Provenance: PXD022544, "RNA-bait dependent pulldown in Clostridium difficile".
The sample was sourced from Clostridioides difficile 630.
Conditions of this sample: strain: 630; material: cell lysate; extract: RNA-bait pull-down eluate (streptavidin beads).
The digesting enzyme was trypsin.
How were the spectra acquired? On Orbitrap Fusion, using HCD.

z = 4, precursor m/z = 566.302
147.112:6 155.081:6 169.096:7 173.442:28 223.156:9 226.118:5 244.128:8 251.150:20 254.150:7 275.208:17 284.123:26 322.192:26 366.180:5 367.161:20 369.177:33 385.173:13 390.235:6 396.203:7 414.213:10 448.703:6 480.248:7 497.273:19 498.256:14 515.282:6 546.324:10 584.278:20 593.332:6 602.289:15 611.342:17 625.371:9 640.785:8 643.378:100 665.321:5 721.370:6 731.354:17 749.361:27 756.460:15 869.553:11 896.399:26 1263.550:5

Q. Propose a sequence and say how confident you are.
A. HLYSTFM[+15.9949]PADTLLIPGVDKK (almost certain)

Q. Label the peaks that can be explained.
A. 147.112 = y1, 155.081 = internal PG, 169.096 = internal PA, 223.156 = a2, 244.128 = internal DK, 251.150 = b2, 254.150 = internal PGV, 275.208 = y2, 284.123 = internal PAD, 322.192 = y6^2, 366.180 = b6-H2O^2, 369.177 = internal PGVD, 385.173 = internal PADT, 390.235 = y3, 396.203 = b3-H2O, 414.213 = b3, 448.703 = b7^2, 497.273 = internal PGVDK, 498.256 = internal PADTL, 546.324 = y5, 584.278 = b5-H2O, 602.289 = b5, 611.342 = internal PADTLL, 625.371 = y6-H2O, 640.785 = b11^2, 643.378 = y6, 721.370 = a6, 731.354 = b6-H2O, 749.361 = b6, 756.460 = y7, 869.553 = y8, 896.399 = b7

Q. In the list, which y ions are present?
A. y1, y2, y3, y5, y6, y7 and y8.

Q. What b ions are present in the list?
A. b2, b3, b5, b6, b7 and b11.

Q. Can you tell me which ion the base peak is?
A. m/z 643.378 = y6; the last 6 residues (PGVDKK), charge 1+.